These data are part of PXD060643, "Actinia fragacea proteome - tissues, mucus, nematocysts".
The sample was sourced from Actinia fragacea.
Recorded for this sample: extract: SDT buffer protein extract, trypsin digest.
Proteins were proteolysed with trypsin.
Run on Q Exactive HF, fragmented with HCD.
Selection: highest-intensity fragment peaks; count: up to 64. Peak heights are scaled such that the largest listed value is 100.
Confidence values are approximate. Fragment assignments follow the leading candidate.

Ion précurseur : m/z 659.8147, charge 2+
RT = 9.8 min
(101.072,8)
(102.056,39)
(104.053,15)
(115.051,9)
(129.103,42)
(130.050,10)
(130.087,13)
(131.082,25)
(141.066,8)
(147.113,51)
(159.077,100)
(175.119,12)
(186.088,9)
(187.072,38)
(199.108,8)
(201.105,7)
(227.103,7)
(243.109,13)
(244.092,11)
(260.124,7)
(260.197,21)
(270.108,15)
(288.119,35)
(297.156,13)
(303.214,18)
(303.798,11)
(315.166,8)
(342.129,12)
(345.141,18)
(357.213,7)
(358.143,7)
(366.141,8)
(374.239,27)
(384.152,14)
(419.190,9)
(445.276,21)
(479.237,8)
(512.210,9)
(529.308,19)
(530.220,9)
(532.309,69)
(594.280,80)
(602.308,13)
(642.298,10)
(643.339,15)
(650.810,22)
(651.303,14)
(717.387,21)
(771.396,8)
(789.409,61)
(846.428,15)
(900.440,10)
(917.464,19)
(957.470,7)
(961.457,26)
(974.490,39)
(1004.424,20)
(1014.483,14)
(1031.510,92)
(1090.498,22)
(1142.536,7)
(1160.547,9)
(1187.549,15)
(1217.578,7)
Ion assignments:
y1 +K 147.113
y2 +I 260.197
y3 +N 374.239
y4 +A 445.276
y5 +S 532.309
y7 +EQ 789.409
y8 +Q 917.464
y9 +G 974.490
y10 +G 1031.510
y11 +E 1160.547
y12 +G 1217.578
b2 +TG 159.077
b3 +E 288.119
b4 +G 345.141
b6 +GQ 530.220
y1-H2O 129.103
y1-NH3 130.087
y3-NH3 357.213
y6-NH3 643.339
y7-H2O 771.396
y8-NH3 900.440
y9-NH3 957.470
y9-NH3^2 479.237
y10-NH3 1014.483
y11-H2O 1142.536
b2-H2O 141.066
b3-H2O 270.108
b5-H2O 384.152
b6-H2O 512.210
a2 131.082
a3 260.124
p-H2O^2 650.810
p-NH3^2 651.303
internal GG 115.051
internal GQ 186.088
internal GE 187.072
internal GGQ 243.109
internal GEG 244.092
Q immonium 101.072
E immonium 102.056
Matches:
1) TGEGGQEQSANIK (confidence 99%)
Precursor mass error: -0.9 ppm | Matched intensity: 71% | Backbone bonds with an ion: 11 of 12 | Cleavage: one end was not made by the enzyme | Residues the ladder does not order: E7-Q8